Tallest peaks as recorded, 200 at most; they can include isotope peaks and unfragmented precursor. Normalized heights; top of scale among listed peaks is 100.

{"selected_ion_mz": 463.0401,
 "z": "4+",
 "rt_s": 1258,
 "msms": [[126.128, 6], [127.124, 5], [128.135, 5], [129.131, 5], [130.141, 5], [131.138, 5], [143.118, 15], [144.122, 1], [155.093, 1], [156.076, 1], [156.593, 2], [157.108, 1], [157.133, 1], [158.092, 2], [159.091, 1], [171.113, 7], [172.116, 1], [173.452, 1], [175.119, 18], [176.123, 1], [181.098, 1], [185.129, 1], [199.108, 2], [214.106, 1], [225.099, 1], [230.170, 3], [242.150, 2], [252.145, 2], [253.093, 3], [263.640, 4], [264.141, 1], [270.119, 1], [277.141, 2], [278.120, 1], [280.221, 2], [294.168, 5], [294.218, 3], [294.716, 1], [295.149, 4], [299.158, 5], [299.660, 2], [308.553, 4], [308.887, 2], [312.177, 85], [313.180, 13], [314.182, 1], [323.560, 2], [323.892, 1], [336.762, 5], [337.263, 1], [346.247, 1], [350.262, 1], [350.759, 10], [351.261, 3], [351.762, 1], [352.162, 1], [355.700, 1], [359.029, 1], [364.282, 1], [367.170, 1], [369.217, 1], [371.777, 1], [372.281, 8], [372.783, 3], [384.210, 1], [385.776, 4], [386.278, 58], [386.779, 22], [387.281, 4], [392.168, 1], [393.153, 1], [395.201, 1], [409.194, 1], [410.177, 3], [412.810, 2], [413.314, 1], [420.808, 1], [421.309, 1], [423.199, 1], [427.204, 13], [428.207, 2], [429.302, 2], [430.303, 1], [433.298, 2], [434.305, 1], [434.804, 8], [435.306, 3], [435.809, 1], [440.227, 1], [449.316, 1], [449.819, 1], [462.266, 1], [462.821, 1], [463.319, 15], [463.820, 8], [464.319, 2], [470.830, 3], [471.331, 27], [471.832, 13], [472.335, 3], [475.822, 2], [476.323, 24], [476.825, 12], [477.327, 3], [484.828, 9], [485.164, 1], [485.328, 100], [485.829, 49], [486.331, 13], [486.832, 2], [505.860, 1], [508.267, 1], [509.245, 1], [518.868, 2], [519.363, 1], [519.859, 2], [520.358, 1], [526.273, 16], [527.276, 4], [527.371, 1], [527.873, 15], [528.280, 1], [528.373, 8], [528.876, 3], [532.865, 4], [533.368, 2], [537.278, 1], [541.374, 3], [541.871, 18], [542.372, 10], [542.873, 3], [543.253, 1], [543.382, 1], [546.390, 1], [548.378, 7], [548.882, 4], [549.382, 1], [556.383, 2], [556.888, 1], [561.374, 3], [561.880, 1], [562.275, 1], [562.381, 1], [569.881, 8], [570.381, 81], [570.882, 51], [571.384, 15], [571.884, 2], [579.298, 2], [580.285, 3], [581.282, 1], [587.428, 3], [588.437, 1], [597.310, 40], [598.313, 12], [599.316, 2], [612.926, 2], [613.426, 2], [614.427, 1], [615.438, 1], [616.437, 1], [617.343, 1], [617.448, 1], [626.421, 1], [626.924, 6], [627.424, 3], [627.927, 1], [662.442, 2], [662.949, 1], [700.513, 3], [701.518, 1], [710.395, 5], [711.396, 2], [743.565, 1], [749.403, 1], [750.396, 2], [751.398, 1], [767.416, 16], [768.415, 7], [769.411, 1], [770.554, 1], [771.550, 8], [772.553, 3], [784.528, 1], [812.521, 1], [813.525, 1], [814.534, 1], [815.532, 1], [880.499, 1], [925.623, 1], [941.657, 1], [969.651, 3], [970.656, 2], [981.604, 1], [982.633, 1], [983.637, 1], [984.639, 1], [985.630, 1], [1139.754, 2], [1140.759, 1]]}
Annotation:
mz,ion
485.328,b5++
312.177,y2+
570.381,b7++
386.278,b3++
570.882,b7++ isotope
485.829,b5++ isotope
597.310,y5+
476.323,b5-H2O++
386.779,b3++ isotope
541.871,b6++
175.119,y1+
767.416,y7+
526.273,y4+
571.384,b7++ 2nd isotope
143.118,int IG-CO
427.204,y3+
313.180,y2+ isotope
486.331,b5++ 2nd isotope
598.313,y5+ isotope
476.825,b5-H2O++ isotope
542.372,b6++ isotope
350.759,b2++
434.804,b4++
771.550,b3+
171.113,int IG
768.415,y7+ isotope
126.128,reporter
626.924,b8++
128.135,reporter
131.138,reporter
299.158,y5++
127.124,reporter
129.131,reporter
294.168,y8+++
710.395,y6+
130.141,reporter
527.276,y4+ isotope
387.281,b3++ 2nd isotope
263.640,y4++
295.149,y2-NH3+
532.865,b6-H2O++
230.170,cleaved tag
477.327,b5-H2O++ 2nd isotope
969.651,b5+
627.424,b8++ isotope
700.513,b2+
587.428,b1+
542.873,b6++ 2nd isotope
294.218,b1++
435.306,b4++ isotope
772.553,b3+ isotope
580.285,y5-NH3+
561.374,b7-H2O++
351.261,b2++ isotope
253.093,int DH
410.177,y3-NH3+
428.207,y3+ isotope
1139.754,b7+
156.593,y2++
599.316,y5+ 2nd isotope
158.092,y1-NH3+
571.884,b7++ 3rd isotope
533.368,b6-H2O++ isotope
662.442,b9++
486.832,b5++ 3rd isotope
970.656,b5+ isotope
579.298,y5-H2O+
750.396,y7-NH3+
711.396,y6+ isotope
242.150,int GIA
299.660,y5++ isotope
199.108,int PT
509.245,y4-NH3+
1140.759,b7+ isotope
214.106,y3++
561.880,b7-H2O++ isotope
880.499,y8+
662.949,b9++ isotope
157.108,y1-H2O+
157.133,int LA-CO
314.182,y2+ 2nd isotope
176.123,y1+ isotope
225.099,int DH-CO
627.927,b8++ 2nd isotope
264.141,y4++ isotope
144.122,int IG-CO isotope
423.199,int AVDH
185.129,int LA
435.809,b4++ 2nd isotope
941.657,a5+
181.098,int PT-H2O
701.518,b2+ isotope
409.194,y3-H2O+
355.700,y6++
508.267,y4-H2O+
384.210,y7++
352.162,int VDH
172.116,int IG isotope
751.398,y7-NH3+ isotope
749.403,y7-H2O+
528.280,y4+ 2nd isotope
562.381,b7-H2O++ 2nd isotope
351.762,b2++ 2nd isotope
Best match: [TMT6plex]-K[TMT6plex]LAPTIGIAVDHR
Confidence in the match: near certain
Formula: C78[13C]8H147N21[15N]2O21
Monoisotopic mass: 1848.1351 Da
Precursor error: -2.1 ppm
Matched intensity: 79%
Backbone bonds with an ion: 12 of 12
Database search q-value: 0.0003
Neutral mass: 1848.131 Da
Stretches of unproven order: none

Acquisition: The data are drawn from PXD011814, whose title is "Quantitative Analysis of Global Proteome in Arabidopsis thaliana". Derived from Arabidopsis thaliana. Sample details: material: seedling. Proteolytic enzyme: trypsin. MS instrument: Q Exactive | fragmentation: HCD.